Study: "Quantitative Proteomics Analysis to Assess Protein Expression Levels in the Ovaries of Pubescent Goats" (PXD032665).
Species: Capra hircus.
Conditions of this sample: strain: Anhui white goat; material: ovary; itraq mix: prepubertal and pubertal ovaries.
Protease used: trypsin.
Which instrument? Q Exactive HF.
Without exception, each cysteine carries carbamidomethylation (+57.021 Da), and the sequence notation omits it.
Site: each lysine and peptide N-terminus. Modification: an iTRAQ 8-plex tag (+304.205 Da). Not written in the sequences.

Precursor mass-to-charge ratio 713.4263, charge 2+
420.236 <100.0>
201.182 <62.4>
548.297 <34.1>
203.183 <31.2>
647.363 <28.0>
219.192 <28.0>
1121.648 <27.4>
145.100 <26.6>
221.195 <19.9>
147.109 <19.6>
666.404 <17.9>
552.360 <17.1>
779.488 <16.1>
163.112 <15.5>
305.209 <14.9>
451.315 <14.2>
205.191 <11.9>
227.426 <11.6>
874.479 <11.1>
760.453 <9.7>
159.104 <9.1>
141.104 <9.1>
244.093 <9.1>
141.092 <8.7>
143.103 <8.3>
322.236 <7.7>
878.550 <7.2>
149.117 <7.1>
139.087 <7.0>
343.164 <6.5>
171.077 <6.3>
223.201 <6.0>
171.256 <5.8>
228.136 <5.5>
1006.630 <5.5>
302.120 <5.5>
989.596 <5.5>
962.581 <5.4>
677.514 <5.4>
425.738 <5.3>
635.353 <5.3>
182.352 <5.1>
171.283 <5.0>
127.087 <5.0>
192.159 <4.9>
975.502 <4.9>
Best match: N[+0.9840]QVLNTK (confidence 99%)
PTMs: deamidation on N1; Calculated monoisotopic mass: 1424.8449 Da; Error: -4.8 ppm; Intensity explained: 41%; Bond coverage: 6 of 6; Species: Capra hircus; Residues the ladder does not order: none
Annotation: 451.315 y1, 552.360 y2, 666.404 y3, 779.488 y4, 878.550 y5, 1006.630 y6, 420.236 b1, 548.297 b2, 647.363 b3, 760.453 b4, 874.479 b5, 989.596 y6-NH3, 305.209 cleaved tag